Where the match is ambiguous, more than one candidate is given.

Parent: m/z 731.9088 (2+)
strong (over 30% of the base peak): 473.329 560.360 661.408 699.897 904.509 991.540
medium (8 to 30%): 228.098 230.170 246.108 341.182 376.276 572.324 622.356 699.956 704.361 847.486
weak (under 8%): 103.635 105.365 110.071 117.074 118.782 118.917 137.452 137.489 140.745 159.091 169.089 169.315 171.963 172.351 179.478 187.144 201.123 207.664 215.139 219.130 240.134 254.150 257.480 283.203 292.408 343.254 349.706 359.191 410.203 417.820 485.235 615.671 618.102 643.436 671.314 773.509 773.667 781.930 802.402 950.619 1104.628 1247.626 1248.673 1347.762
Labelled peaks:
- 159.091: W immonium
- 187.144: a2
- 201.123: internal SL
- 215.139: b2
- 228.098: internal TGS-H2O
- 230.170: tag ion
- 246.108: internal TGS
- 254.150: b3-H2O
- 341.182: b4-H2O
- 359.191: b4
- 376.276: y1
- 473.329: y2
- 560.360: y3
- 661.408: y4
- 802.402: b8
- 847.486: y5
- 904.509: y6
- 991.540: y7
- 1104.628: y8
- 1248.673: y10
First choice: LTGSLSGWTSPK[+229.1629] - almost certain, 99%
PTMs: a TMT 6/10/11-plex tag on K12
Molecular formula: C63[13C]4H108N15[15N]O20
Intensity explained: 64%
Protein: Aconitate hydratase, mitochondrial (ACO2, A0ABI8ADN6)
Order not fixed by the main ion series: L1-T2, G3-S4

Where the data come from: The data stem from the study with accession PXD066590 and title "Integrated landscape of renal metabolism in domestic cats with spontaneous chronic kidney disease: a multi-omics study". Taxon: Felis catus. Sample conditions: material: kidney medulla. Proteins were cut into peptides with trypsin. Data acquired on Orbitrap Fusion Lumos.